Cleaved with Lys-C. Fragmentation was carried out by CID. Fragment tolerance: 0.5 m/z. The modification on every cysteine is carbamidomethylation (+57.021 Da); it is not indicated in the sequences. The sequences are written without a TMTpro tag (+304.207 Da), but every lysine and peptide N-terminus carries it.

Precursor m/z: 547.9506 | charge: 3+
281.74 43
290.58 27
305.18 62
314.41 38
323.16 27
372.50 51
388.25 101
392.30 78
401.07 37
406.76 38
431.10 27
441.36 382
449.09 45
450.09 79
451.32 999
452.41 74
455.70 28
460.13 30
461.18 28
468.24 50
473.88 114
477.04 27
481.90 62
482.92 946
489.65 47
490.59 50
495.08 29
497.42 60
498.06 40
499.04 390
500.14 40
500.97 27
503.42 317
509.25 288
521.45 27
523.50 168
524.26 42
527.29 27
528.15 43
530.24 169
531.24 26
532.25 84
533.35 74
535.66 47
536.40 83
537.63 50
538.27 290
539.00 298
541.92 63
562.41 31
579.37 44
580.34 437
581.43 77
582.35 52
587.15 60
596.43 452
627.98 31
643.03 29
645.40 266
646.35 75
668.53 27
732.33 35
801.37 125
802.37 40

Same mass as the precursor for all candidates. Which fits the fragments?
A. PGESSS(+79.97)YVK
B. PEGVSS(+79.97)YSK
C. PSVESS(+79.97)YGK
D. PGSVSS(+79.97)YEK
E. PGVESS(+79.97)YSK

Best fit: D
Matched b and y ions: 2 for A, 4 for B, 3 for C, 8 for D and 2 for E.

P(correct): 0.85
Other contenders: PGSVS(+79.97)SYEK (0.10)
Ion assignments (top candidate):
  441.36 b6-H2O++ or b2-H2O+
  451.32 y1+
  452.41 y1+ M+1
  482.92 b7-H3PO4++
  499.04 y5++
  580.34 y2+
  581.43 y2+ M+1
  596.43 b8++
  645.40 b4+
  646.35 b4+ M+1
  732.33 b5+
  801.37 b6-H3PO4+
  802.37 b6-H3PO4+ M+1